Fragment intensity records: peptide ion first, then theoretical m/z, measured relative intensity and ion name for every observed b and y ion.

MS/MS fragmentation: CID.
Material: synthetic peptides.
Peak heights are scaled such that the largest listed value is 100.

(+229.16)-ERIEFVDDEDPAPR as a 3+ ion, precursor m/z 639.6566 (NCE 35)
440.262:33 y4;
559.806:8 b7++;
617.319:9 b8++;
681.841:1 b9++;
739.354:100 b10++;
823.399:1 b12++

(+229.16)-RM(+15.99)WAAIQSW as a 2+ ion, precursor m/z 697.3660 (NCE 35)
205.097:5 y1;
292.129:22 y2;
386.271:9 b1;
395.715:4 b4++;
420.188:11 y3;
487.776:20 b6++;
533.272:8 y4;
551.805:100 b7++;
595.321:98 b8++;
604.309:61 y5;
675.346:10 y6;
719.386:5 b3;
790.423:11 b4;
861.425:19 y7;
974.544:34 b6;
1008.461:1 y8;
1102.603:16 b7;
1189.635:4 b8

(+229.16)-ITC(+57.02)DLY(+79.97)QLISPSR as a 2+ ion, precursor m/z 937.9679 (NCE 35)
343.254:22 b1;
359.204:23 y3;
400.735:8 y7++;
444.302:14 b2;
446.236:71 y4;
559.320:17 y5;
578.792:1 y9++;
604.333:14 b3;
636.305:2 y10++;
672.404:12 y6;
716.321:3 y11++;
719.360:100 b4;
766.844:5 y12++;
800.462:16 y7;
832.444:20 b5;
1043.492:15 y8;
1075.473:16 b6;
1156.576:88 y9;
1203.532:21 b7;
1271.603:19 y10;
1316.616:38 b8;
1429.700:85 b9;
1431.634:11 y11;
1516.732:9 b10;
1532.682:51 y12;
1700.817:6 b12

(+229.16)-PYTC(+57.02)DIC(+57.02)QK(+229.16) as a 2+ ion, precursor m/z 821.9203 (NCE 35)
376.276:24 y1;
389.228:2 y4++;
446.742:2 y5++;
490.286:16 b2;
504.334:10 y2;
591.334:13 b3;
658.812:2 y8++;
664.365:23 y3;
751.365:5 b4;
777.449:100 y4;
866.392:95 b5;
892.476:14 y5;
979.476:15 b6;
1052.507:22 y6;
1139.506:8 b7;
1153.554:30 y7;
1267.565:13 b8;
1316.618:8 y8

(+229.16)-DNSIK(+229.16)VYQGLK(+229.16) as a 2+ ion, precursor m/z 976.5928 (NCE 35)
345.197:4 b1;
376.276:12 y1;
459.240:1 b2;
489.360:3 y2;
508.811:1 b5++;
546.381:20 y3;
558.345:2 b6++;
639.877:1 b7++;
647.418:5 y7++;
659.356:5 b4;
674.440:7 y4;
703.906:7 b8++;
732.417:4 b9++;
747.476:3 y9++;
788.959:8 b10++;
804.498:100 y10++;
837.503:23 y5;
936.572:15 y6;
1016.614:17 b5;
1115.682:17 b6;
1278.746:10 b7;
1293.829:13 y7;
1406.804:14 b8;
1463.826:5 b9;
1493.946:3 y9;
1576.910:12 b10;
1607.989:9 y10

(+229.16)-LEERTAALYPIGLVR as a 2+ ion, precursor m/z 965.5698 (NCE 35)
343.254:5 b1;
387.271:1 y3;
444.293:8 y4;
472.297:16 b2;
557.377:5 y5;
587.353:1 y11++;
601.339:16 b3;
638.859:7 b9++;
654.430:19 y6;
665.404:45 y12++;
687.385:11 b10++;
729.925:100 y13++;
743.927:9 b11++;
757.441:16 b4;
772.438:48 b12++;
794.446:5 y14++;
817.493:13 y7;
828.980:44 b13++;
858.488:6 b5;
878.514:41 b14++;
929.525:14 b6;
930.577:7 y8;
1000.562:6 b7;
1001.614:10 y9;
1072.651:17 y10;
1113.646:14 b8;
1173.699:27 y11;
1276.710:30 b9;
1329.800:13 y12;
1373.763:2 b10;
1458.843:17 y13;
1486.847:7 b11;
1543.868:3 b12;
1587.885:1 y14;
1656.952:8 b13;
1756.021:42 b14

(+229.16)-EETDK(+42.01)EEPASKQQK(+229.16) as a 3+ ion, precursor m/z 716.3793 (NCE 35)
316.700:2 y3++;
359.213:10 b1;
376.276:39 y1;
380.748:6 y4++;
424.264:13 y5++;
437.721:6 b5++;
459.782:7 y6++;
488.255:21 b2;
502.243:5 b6++;
504.334:39 y2;
508.309:58 y7++;
566.764:4 b7++;
572.830:17 y8++;
589.303:7 b3;
615.290:27 b8++;
632.393:60 y3;
637.351:12 y9++;
650.809:9 b9++;
694.325:100 b10++;
704.330:51 b4;
722.404:3 y10++;
758.372:6 b11++;
760.488:15 y4;
779.917:4 y11++;
822.402:17 b12++;
830.441:12 y12++;
847.520:18 y5;
874.436:20 b5;
886.431:9 b13++;
894.962:5 y13++;
918.557:10 y6;
1003.478:36 b6;
1015.610:27 y7;
1132.521:73 b7;
1144.652:4 y8;
1229.573:1 b8;
1273.695:6 y9;
1300.611:8 b9;
1387.643:4 b10;
1515.738:3 b11

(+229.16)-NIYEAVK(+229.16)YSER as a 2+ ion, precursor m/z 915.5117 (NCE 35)
304.162:2 y2;
344.213:52 b1;
391.194:6 y3;
456.261:6 y5++;
457.297:48 b2;
541.314:9 y7++;
554.257:26 y4;
605.835:4 y8++;
620.361:33 b3;
638.887:17 b7++;
687.367:11 y9++;
720.419:19 b8++;
743.909:11 y10++;
749.403:89 b4;
763.935:20 b9++;
820.440:63 b5;
828.456:63 b10++;
919.509:11 b6;
1010.583:28 y6;
1081.620:96 y7;
1210.663:48 y8;
1276.767:28 b7;
1373.726:100 y9;
1439.830:11 b8;
1486.810:35 y10;
1526.862:6 b9;
1655.905:46 b10

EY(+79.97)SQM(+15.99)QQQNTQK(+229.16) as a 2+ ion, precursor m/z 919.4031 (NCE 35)
373.080:9 b2;
376.276:53 y1;
460.112:2 b3;
488.275:5 y6++;
504.334:33 y2;
552.304:7 y7++;
588.170:5 b4;
605.382:61 y3;
625.822:7 y8++;
689.851:14 y9++;
719.425:99 y4;
733.367:73 y10++;
735.206:14 b5;
847.484:100 y5;
854.882:15 y11++;
863.264:26 b6;
975.542:75 y6;
991.323:8 b7;
1103.601:40 y7;
1119.381:19 b8;
1233.424:10 b9;
1250.636:33 y8;
1334.472:4 b10;
1378.695:5 y9;
1462.530:15 b11

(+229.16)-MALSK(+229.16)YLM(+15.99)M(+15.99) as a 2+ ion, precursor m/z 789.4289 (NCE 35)
313.089:5 y2;
361.211:13 b1;
426.173:3 y3;
432.248:14 b2;
495.315:13 b5++;
517.267:3 y6++;
545.332:17 b3;
576.846:14 b6++;
589.236:4 y4;
632.364:10 b4;
633.388:43 b7++;
706.906:100 b8++;
946.494:7 y5;
989.622:11 b5;
1033.526:13 y6;
1146.610:7 y7;
1152.685:11 b6;
1217.647:9 y8;
1265.769:12 b7

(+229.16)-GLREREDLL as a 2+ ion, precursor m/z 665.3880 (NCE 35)
400.276:10 b2;
421.264:14 b5++;
485.785:11 b6++;
522.296:5 y8++;
543.299:100 b7++;
556.377:3 b3;
599.841:17 b8++;
645.357:8 y5;
685.419:5 b4;
774.399:2 y6

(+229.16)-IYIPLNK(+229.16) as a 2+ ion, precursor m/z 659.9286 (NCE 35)
343.254:26 b1;
350.731:1 y4++;
376.276:8 y1;
490.319:10 y2;
506.318:63 b2;
603.403:4 y3;
619.402:71 b3;
700.456:100 y4;
716.454:1 b4;
813.540:20 y5;
829.539:3 b5;
943.581:3 b6;
976.603:34 y6

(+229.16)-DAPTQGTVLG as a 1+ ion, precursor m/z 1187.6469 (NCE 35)
345.197:9 b1;
416.234:19 b2;
513.287:4 b3;
574.320:1 y6;
614.335:12 b4;
742.393:42 b5;
772.420:14 y8;
799.415:25 b6;
843.457:13 y9;
900.462:82 b7;
999.531:100 b8;
1112.615:89 b9